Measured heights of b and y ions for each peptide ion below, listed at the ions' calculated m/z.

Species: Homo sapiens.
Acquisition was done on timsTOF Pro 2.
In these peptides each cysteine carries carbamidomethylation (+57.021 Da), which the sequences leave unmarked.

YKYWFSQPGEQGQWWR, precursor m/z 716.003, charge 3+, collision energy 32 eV
292.17 = 628 [b2]
361.20 = 103 [y2]
430.71 = 649 [y6++]
455.23 = 165 [b3]
547.28 = 979 [y3]
572.27 = 999 [y9++]
641.31 = 330 [b4]
675.34 = 103 [y4]
732.36 = 762 [y5]
753.35 = 679 [y12++]
788.38 = 463 [b5]
860.42 = 237 [y6]
927.92 = 113 [y14++]
986.44 = 113 [b15++]
989.46 = 505 [y7]
1003.47 = 237 [b7]
1046.48 = 340 [y8]
1143.53 = 288 [y9]
1157.54 = 103 [b9]
1286.58 = 268 [b10]

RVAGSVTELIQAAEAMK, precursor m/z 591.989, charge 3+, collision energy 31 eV
278.15 = 106 [y2]
327.21 = 509 [b3]
349.19 = 442 [y3]
431.23 = 711 [y8++]
457.26 = 403 [b9++]
471.27 = 125 [b5]
478.23 = 423 [y4]
549.27 = 432 [y5]
570.34 = 240 [b6]
620.31 = 394 [y6]
652.35 = 96 [y12++]
671.38 = 451 [b7]
748.37 = 557 [y7]
800.43 = 999 [b8]
814.43 = 480 [b16++]
861.45 = 221 [y8]
913.51 = 653 [b9]
974.53 = 451 [y9]

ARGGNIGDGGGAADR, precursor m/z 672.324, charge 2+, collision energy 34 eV
285.17 = 761 [b3]
456.23 = 752 [b5]
489.24 = 105 [y5]
603.28 = 999 [y7]
626.34 = 124 [b7]
718.31 = 371 [y8]
741.36 = 105 [b8]
775.33 = 590 [y9]
855.41 = 752 [b10]
888.42 = 238 [y10]
912.43 = 371 [b11]
983.47 = 219 [b12]
1116.50 = 95 [y13]
1169.53 = 219 [b14]

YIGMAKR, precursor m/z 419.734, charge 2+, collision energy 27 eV
277.15 = 171 [b2]
334.18 = 723 [b3]
374.25 = 131 [y3]
562.31 = 999 [y5]
675.40 = 473 [y6]

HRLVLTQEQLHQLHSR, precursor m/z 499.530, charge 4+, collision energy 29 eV
253.66 = 274 [b4++]
262.15 = 477 [y2]
294.17 = 248 [b2]
310.21 = 604 [b5++]
360.73 = 547 [b6++]
389.21 = 700 [y6++]
399.21 = 547 [y3]
407.25 = 350 [b3]
424.76 = 535 [b7++]
445.75 = 375 [y7++]
489.28 = 439 [b8++]
506.32 = 840 [b4]
509.78 = 325 [y8++]
512.29 = 999 [y4]
574.30 = 617 [y9++]
619.40 = 452 [b5]
640.35 = 611 [y5]
678.38 = 267 [b11++]
688.86 = 242 [y11++]
720.45 = 299 [b6]
742.41 = 261 [b12++]
777.41 = 414 [y6]
848.51 = 153 [b7]
890.50 = 299 [y7]
977.55 = 64 [b8]
1105.61 = 178 [b9]
1147.60 = 64 [y9]
1376.70 = 89 [y11]